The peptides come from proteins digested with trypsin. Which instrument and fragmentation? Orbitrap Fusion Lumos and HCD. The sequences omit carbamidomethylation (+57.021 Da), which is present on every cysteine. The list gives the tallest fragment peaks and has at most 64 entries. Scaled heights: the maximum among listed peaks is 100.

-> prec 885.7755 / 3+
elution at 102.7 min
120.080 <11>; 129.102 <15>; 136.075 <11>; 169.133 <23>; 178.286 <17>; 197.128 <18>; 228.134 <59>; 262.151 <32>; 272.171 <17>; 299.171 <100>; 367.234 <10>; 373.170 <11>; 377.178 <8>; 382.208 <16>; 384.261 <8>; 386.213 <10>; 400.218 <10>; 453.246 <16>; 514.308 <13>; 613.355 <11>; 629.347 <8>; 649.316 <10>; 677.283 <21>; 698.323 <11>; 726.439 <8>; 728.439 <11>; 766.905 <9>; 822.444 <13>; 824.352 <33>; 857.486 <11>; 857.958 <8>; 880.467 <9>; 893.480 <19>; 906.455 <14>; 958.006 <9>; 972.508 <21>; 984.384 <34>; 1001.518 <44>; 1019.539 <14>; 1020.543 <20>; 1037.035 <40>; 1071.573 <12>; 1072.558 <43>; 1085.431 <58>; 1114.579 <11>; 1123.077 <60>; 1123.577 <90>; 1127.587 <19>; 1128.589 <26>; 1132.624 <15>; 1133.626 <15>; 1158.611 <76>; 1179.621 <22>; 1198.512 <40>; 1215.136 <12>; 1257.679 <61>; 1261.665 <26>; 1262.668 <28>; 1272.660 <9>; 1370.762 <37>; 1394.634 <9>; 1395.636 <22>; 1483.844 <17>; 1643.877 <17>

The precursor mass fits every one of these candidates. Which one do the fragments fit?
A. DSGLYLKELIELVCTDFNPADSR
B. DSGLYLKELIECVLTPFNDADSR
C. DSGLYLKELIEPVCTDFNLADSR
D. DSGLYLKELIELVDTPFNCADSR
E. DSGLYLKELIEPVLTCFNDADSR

The answer is E, DSGLYLKELIEPVLTCFNDADSR.

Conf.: 0.90
Identified fragments: 120.080 immonium F, 136.075 immonium Y, 262.151 y2, 373.170 b4, 377.178 y3, 649.316 b6, 677.283 y6, 824.352 y7, 906.455 b8, 984.384 y8, 1019.539 b9, 1085.431 y9, 1132.624 b10, 1133.626 b10 iso1, 1198.512 y10, 1261.665 b11, 1262.668 b11 iso1, 1394.634 y12